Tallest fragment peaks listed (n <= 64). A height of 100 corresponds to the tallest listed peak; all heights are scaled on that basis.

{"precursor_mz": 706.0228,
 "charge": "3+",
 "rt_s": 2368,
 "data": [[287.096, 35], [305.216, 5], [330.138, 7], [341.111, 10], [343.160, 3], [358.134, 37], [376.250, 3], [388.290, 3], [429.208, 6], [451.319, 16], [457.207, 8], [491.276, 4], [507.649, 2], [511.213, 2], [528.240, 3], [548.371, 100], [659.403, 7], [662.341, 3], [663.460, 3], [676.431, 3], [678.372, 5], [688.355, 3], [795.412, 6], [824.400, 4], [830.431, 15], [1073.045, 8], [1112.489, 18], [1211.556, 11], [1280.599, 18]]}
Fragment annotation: 287.096 [b3], 305.216 [intact tag], 330.138 [a4], 341.111 [b4-NH3], 343.160 [int DGAV], 358.134 [b4], 429.208 [a5], 451.319 [y1], 457.207 [b5], 511.213 [b6-NH3], 528.240 [b6], 548.371 [y2], 659.403 [y3-NH3], 676.431 [y3], 824.400 [b9-H2O], 830.431 [y11^2+], 1280.599 [b12]
Candidate peptides: {"NDGAVAGTRYFQC(+57.02)QPK(+304.21)": "99%"}
Calculated monoisotopic mass: 2115.0492 Da | Matched intensity: 80% | Source protein: CAP-Gly domain-containing linker protein 1 (CLIP1, P30622) | Taxon: Homo sapiens

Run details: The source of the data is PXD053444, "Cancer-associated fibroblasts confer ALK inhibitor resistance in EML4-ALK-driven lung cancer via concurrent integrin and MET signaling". The sample was obtained from Homo sapiens. Conditions of this sample: run type: fraction series; extract: whole proteome (no phospho-enrichment); tmt channels: vehicle (DMSO) or ALK inhibitor (AL1), monoculture or coculture with fibroblasts, 4 replicates each; fraction: 10. Digestion of the proteins employed trypsin. Mass spectrometer: Q Exactive.